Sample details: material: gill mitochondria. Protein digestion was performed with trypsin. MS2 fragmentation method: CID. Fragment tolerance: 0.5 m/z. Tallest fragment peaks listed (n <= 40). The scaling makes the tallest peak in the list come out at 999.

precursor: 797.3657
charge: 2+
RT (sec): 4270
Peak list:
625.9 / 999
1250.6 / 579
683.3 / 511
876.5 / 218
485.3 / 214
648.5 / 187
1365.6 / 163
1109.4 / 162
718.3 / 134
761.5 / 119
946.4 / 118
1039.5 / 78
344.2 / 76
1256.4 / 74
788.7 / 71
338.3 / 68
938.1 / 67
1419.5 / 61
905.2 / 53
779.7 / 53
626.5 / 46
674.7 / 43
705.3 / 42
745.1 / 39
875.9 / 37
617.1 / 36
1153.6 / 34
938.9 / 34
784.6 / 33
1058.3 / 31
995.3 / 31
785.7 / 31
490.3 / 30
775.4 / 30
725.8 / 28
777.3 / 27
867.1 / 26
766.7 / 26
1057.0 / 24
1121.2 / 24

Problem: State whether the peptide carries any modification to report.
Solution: The answer is no.

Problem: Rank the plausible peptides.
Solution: DLDPNYDLYFYR (prob. 0.99)

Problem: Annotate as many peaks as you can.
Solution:
mz,ion
625.9,y9^2
1250.6,y9
683.3,y10^2
876.5,y6
485.3,y3
648.5,y4
1365.6,y10
1109.4,b9
718.3,b6
761.5,y5
946.4,b8
1039.5,y7
344.2,b3
1256.4,b10
338.3,y2
1419.5,b11
1153.6,y8

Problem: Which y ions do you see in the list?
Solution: y2, y3, y4, y5, y6, y7, y8, y9 and y10.

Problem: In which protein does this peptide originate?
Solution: Fibropellin-1 (A0A8W8JHD7), residues 2467 to 2478.

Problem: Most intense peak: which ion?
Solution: For m/z 625.9, the assignment is y9^2: the last 9 residues (PNYDLYFYR), charge 2+.

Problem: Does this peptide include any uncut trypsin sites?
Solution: No.